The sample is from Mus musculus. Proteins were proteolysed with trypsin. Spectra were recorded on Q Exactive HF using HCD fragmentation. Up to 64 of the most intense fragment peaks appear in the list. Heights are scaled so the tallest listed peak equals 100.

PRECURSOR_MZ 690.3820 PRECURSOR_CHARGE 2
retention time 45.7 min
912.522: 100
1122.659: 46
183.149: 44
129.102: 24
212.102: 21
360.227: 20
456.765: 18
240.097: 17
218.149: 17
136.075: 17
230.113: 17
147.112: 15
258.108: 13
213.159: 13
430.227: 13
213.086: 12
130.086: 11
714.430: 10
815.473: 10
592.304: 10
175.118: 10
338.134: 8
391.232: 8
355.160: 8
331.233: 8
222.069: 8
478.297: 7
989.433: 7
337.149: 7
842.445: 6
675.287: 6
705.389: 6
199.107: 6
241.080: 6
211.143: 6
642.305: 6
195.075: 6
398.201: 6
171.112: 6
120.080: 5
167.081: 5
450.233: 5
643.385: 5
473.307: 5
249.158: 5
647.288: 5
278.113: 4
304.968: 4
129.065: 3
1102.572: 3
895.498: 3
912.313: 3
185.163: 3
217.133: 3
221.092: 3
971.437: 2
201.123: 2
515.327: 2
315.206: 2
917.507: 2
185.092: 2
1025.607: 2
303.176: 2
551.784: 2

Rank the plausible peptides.
QEPIPTAQLVQR (confidence 99%)

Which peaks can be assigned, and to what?
internal PT-CO (171.112); y1 (175.118); internal PI-CO (183.149); internal LV-CO (185.163); internal PT (199.107); internal PI (211.143); internal LV (213.159); a2 (230.113); b2-H2O (240.097); b2-NH3 (241.080); b2 (258.108); y2 (303.176); b3-H2O (337.149); b3-NH3 (338.134); b3 (355.160); internal PTAQ (398.201); b4-H2O (450.233); y8^2 (456.765); y4 (515.327); y5 (643.385); y6 (714.430); y7 (815.473); y8-NH3 (895.498); y8 (912.522); y9 (1025.607); y10 (1122.659)

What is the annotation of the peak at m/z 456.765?
What appears at m/z 456.765 is y8^2, namely the last 8 residues (PTAQLVQR), charge 2+.

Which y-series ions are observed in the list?
y1, y2, y4, y5, y6, y7, y8, y9 and y10.

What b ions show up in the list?
b2 and b3.